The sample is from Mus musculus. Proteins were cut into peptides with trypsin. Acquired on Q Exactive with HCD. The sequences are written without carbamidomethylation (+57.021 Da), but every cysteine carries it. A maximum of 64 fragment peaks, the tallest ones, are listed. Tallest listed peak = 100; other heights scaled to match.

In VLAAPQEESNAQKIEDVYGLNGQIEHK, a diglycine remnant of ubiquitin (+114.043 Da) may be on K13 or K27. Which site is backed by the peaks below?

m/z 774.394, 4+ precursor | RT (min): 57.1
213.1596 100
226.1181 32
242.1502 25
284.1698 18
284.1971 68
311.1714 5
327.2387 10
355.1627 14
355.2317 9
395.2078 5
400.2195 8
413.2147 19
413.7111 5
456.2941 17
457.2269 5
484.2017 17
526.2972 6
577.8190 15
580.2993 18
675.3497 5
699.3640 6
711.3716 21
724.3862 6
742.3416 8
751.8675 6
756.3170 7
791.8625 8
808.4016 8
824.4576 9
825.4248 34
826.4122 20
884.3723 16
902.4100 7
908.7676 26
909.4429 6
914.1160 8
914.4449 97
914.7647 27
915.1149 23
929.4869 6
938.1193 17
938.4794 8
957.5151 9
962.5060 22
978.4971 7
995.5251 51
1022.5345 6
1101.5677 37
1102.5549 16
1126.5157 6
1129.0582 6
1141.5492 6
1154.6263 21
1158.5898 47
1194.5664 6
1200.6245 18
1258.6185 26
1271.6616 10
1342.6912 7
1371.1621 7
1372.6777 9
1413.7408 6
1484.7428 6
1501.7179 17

The peptide is VLAAPQEESNAQK(+114.04)IEDVYGLNGQIEHK, with the modification on K13. y6 at 711.3716, y9 at 995.5251 and y10 at 1158.5898 can be matched with the modification on K13, but not with it on K27.

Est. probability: 0.99
Ions assigned: 213.1596 (b2), 284.1698 (y2), 284.1971 (b3), 327.2387 (a4), 355.1627 (internal PQE), 355.2317 (b4), 395.2078 (y3-H2O), 413.2147 (y3), 457.2269 (internal IEDV), 484.2017 (internal PQEE), 526.2972 (y4), 711.3716 (y6), 808.4016 (y7-NH3), 825.4248 (y7), 914.1160 (y23(3+)), 978.4971 (y9-NH3), 995.5251 (y9), 1129.0582 (y19(2+)), 1141.5492 (y10-NH3), 1158.5898 (y10), 1372.6777 (y12), 1501.7179 (y13)